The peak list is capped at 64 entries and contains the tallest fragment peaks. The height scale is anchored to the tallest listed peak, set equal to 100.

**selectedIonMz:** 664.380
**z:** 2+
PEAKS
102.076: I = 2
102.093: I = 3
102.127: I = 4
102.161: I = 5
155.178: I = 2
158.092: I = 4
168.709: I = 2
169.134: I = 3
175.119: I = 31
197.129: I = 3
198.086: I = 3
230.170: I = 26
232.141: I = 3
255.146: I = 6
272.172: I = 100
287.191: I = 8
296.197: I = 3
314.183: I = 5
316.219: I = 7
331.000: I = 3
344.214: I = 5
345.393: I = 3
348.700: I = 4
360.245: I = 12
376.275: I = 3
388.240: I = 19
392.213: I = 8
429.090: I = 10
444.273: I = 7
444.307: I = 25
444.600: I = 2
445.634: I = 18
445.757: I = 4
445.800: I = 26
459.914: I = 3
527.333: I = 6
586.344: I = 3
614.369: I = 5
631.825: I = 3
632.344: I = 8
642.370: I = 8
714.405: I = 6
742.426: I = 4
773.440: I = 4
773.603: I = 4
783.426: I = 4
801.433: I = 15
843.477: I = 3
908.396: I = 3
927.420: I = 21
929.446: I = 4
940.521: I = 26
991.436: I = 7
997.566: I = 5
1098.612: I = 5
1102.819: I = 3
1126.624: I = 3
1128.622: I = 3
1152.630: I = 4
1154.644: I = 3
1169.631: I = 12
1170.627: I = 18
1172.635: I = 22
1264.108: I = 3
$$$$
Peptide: [TMT6plex]-GTPTQSPVVGR
Confidence: 99%
Modifications: a TMT 6/10/11-plex tag on the N-terminus; Molecular formula: C54[13C]4H99N16[15N]O18; Calculated mass: 1326.7459 Da
Matched peaks: y1-NH3 (158.09); y1 (175.12); whole tag (230.17); y2 (232.14); b1 (287.19); internal PVV (296.20); y3-NH3 (314.18); a2 (360.25); b2 (388.24); y5 (527.33); b4 (586.34); y6 (614.37); b5 (714.41); y7 (742.43); a6 (773.44); b6-H2O (783.43); b6 (801.43); y8 (843.48); y9 (940.52); b8 (997.57)

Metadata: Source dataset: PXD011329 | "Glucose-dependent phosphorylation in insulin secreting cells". In terms of species, the sample is from Rattus norvegicus. Sample details: strain: INS-1E; material: cell lysate; medium: Krebs-Ringer bicarbonate HEPES buffer; multiplexed conditions: high glucose 16.7 mM and low glucose 2.5 mM at 5, 30 and 60 min. Enzyme used for proteolysis: trypsin. The experiment used LTQ Orbitrap Elite as its mass spectrometer.